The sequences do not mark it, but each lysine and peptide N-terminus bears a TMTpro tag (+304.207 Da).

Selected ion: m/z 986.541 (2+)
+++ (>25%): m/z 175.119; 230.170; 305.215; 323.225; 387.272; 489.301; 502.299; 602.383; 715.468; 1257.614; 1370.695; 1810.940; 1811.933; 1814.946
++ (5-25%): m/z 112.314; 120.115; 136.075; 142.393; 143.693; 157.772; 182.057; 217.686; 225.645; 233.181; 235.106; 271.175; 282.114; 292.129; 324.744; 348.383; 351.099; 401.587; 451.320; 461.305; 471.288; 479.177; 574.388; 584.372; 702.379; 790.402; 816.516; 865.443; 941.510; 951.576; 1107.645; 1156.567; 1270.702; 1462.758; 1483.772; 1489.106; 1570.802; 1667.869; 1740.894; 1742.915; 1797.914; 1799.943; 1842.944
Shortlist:
* PSILTYQYAEDVIR | 99%
Cleavages seen: 10 of 13
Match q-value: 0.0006
Protein match: Haloacid dehalogenase-like hydrolase domain-containing 5 (Hdhd5, Q91WM2)
Protein positions: 279-292
Taxon: Mus musculus
Measured neutral mass: 1971.067 Da
Order not shown by the fragments: Y6-Q7, A9-E10, V12-I13
Annotated peaks: immonium Y at 136.075 | y1 at 175.119 | int YA at 235.106 | y2-NH3 at 271.175 | int YQ at 292.129 | whole tag at 305.215 | y3 at 387.272 | a2 at 461.305 | b2-H2O at 471.288 | int YAED at 479.177 | b2 at 489.301 | y4 at 502.299 | a3 at 574.388 | b3-H2O at 584.372 | b3 at 602.383 | y6 at 702.379 | b4 at 715.468 | b5 at 816.516 | y7 at 865.443 | b7 at 1107.645 | y9 at 1156.567 | y10 at 1257.614 | b8 at 1270.702 | y11 at 1370.695 | y12 at 1483.772 | y13 at 1570.802

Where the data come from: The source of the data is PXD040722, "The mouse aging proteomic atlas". In terms of species, the sample is from Mus musculus. Sample conditions: strain: C57BL/6J; genotype: wild type; mixed in run: ages 6, 15, 24 and 30 months. The peptides result from digestion with trypsin. Measured on Orbitrap Fusion Lumos.